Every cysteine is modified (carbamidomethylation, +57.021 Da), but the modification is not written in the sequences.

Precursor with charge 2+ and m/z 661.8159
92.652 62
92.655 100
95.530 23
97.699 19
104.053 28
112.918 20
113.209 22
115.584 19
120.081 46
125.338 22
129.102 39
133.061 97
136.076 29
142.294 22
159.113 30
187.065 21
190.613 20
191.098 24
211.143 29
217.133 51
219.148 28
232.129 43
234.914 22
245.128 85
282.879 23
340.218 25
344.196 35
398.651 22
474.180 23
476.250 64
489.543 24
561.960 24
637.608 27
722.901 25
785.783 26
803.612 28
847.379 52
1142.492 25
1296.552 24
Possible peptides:
1. TQDEPLYPFVN (high, 90%)
Formula: C61H87N13O20 | Monoisotopic mass: 1321.6190 Da | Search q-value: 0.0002 | Species: Sparus aurata
Identified fragments: 120.081: immonium F, 133.061: y1+, 136.076: immonium Y, 232.129: y2+, 344.196: internal PFV, 474.180: b4+, 476.250: y4+, 847.379: b7+

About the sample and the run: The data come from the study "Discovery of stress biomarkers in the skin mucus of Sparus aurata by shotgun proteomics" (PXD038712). organism=Sparus aurata. Sample conditions: material: skin mucus; treatment: hypoxia. Proteins were cut into peptides with trypsin. For these measurements the instrument was Q Exactive.